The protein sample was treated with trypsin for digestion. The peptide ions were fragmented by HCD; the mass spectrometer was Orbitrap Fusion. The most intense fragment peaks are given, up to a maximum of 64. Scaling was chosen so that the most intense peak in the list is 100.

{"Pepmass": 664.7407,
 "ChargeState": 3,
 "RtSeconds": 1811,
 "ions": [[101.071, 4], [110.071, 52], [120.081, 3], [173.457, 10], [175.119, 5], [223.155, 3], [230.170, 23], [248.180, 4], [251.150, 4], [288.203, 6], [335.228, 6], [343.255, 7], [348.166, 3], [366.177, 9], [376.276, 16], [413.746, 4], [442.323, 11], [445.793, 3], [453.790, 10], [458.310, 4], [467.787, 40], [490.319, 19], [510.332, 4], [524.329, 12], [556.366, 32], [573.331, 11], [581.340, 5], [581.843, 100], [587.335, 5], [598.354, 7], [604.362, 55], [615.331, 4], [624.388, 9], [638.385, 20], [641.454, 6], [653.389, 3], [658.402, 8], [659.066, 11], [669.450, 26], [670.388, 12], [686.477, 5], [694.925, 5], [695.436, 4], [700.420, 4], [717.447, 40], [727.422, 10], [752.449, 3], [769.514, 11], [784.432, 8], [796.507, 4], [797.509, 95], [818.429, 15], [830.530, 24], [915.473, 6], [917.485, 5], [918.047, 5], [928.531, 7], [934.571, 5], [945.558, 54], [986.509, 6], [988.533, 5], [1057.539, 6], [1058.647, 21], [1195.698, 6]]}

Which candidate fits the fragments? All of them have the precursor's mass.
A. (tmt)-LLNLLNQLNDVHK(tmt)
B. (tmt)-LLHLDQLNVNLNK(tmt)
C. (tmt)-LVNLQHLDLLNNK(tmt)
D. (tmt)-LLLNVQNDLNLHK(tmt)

Choose C, (tmt)-LVNLQHLDLLNNK(tmt).

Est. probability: 0.99
Annotation: b8++ 581.843; b5 797.509; y3 604.362; y6 945.558; H immonium 110.071; y4 717.447; b6++ 467.787; b3 556.366; b4 669.450; y5 830.530; cleaved tag 230.170; y7 1058.647; b9++ 638.385; y2 490.319; y1 376.276; b7++ 524.329; b2 442.323; p-NH3+++ 659.066; b8-NH3++ 573.331; a5 769.514; int. HLD 366.177; y6-NH3 928.531; b1 343.255; y8++ 598.354; a4 641.454; y8 1195.698; y3-NH3 587.335; b10++ 694.925; b6 934.571; int. HL 251.150; Q immonium 101.071; y4-NH3 700.420; int. HL-CO 223.155